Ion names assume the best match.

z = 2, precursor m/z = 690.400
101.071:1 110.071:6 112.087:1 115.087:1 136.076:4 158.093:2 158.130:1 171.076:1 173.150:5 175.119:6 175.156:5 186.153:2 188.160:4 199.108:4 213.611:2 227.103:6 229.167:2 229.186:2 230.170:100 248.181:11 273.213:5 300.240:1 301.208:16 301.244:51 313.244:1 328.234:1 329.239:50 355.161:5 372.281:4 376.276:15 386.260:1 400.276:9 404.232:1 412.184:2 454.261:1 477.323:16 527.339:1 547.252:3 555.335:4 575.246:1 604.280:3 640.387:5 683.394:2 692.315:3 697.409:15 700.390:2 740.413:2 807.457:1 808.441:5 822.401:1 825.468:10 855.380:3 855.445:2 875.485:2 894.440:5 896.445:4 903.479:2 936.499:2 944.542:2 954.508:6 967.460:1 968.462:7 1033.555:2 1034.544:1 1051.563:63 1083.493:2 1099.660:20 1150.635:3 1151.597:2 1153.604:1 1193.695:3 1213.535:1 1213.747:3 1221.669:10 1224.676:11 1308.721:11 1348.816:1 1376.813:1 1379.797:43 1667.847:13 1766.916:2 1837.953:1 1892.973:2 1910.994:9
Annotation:
y1 +K[+229.1629] 376.276
y2 +T 477.323
y3 +Y 640.387
y4 +G 697.409
y5 +Q 825.468
y6 +E 954.508
y7 +P 1051.563
b1 +[+229.1629]-V 329.239
b3 +PE 555.335
b4 +Q 683.394
b5 +G 740.413
b6 +Y 903.479
y5-H2O 807.457
y5-NH3 808.441
y5-H2O^2 404.232
y6-H2O 936.499
y7-H2O 1033.555
y7-NH3 1034.544
a1 301.244
a3 527.339
a6 875.485
parent 1379.797
int PEQ 355.161
int PEQG 412.184
int PEQGY 575.246
imm. Q 101.071
imm. Y 136.076
intact tag 230.170
Possible identities:
1. [+229.1629]-VPEQGYTK[+229.1629] | 99%
PTMs: a TMT 6/10/11-plex tag on the N-terminus and a TMT 6/10/11-plex tag on K8
Formula: C57[13C]8H104N12[15N]2O18
Monoisotopic mass: 1378.7862 Da
Bond coverage: 7 of 7
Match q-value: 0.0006
Organism: Homo sapiens
Order not shown by the fragments: none

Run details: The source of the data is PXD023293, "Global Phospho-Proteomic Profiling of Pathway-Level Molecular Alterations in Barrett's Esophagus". The sample was taken from Homo sapiens. Sample conditions: material: esophageal biopsy; multiplexed: Barrett's esophagus, paired adjacent normal and non-Barrett's control biopsies. The proteins were cleaved with trypsin. The mass spectrometer used for acquisition was Q Exactive HF-X. Note that fragments of known charge are reported as if singly charged.